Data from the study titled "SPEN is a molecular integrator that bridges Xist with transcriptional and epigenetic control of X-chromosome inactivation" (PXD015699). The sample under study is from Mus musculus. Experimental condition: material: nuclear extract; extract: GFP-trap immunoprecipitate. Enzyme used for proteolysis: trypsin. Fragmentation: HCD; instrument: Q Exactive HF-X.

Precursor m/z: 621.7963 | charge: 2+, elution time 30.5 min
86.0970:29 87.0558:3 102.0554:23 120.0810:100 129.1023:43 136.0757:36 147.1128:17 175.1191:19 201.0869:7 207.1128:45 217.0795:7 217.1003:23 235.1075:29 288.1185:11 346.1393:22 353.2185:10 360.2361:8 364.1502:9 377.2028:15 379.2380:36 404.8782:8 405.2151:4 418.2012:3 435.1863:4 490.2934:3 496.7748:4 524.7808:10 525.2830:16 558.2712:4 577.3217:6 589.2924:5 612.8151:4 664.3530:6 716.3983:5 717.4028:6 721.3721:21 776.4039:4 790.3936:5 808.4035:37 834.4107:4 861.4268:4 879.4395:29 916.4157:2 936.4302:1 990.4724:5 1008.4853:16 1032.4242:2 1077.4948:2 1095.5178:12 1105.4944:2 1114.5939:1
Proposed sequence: FSEASGSSLTEK
ID confidence: 99%
Mods: none
Monoisotopic mass: 1241.5776 Da
Precursor mass error: +0.4 ppm
Bonds covered: 9 of 11
Protein: Germinal-center associated nuclear protein (Mcm3ap, Q9WUU9)
Location: 1929-1940
Taxon: Mus musculus
Fragment ions: 147.11 is y1, 377.20 is y3, 577.32 is y5, 664.35 is y6, 721.37 is y7, 808.40 is y8, 879.44 is y9, 1008.49 is y10, 1095.52 is y11, 235.11 is b2, 364.15 is b3, 435.19 is b4, 129.10 is y1-H2O, 790.39 is y8-H2O, 861.43 is y9-H2O, 990.47 is y10-H2O, 346.14 is b3-H2O, 207.11 is a2, 201.09 is int EA, 288.12 is int SEA, 86.10 is Imm-L/I, 102.06 is Imm-E, 120.08 is Imm-F